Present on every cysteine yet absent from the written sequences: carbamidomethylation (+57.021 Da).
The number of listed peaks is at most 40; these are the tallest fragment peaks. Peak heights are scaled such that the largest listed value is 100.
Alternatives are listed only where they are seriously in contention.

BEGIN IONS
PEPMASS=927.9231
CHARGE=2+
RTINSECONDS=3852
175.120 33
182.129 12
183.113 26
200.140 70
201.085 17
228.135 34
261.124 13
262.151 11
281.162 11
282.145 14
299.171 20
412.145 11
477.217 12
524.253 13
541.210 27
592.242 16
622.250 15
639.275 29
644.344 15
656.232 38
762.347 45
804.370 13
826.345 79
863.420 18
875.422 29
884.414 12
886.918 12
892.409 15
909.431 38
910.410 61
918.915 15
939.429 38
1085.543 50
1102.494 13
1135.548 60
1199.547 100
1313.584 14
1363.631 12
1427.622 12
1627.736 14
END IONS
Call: QVAENNPYLGIDCM(+15.99)SK (99%)
Calculated monoisotopic mass: 1853.8288 Da; Share of listed intensity explained: 66%; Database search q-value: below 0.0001; Species: Bombyx mori; Precursor neutral mass: 1853.832 Da
Fragment matches: a2 (200.140) | int. AE (201.085) | b2 (228.135) | int. PY (261.124) | b3-H2O (281.162) | b3-NH3 (282.145) | b3 (299.171) | y4-CH4SO (477.217) | b5-H2O (524.253) | y4 (541.210) | y5-CH4SO (592.242) | b6-NH3 (639.275) | y5 (656.232) | y7-CH4SO (762.347) | y7 (826.345) | precursor-H2O 2+ (918.915) | y8 (939.429) | y9 (1102.494) | y10-CH4SO (1135.548) | y10 (1199.547) | y11 (1313.584) | y12-CH4SO (1363.631) | y12 (1427.622) | y14 (1627.736)

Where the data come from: Species of origin: Bombyx mori. Recorded for this sample: material: whole animal; time: pupa, day 3 post-pupation; stage: pupa. Enzyme: trypsin. MS2 spectra: HCD, acquired on Orbitrap Exploris 480.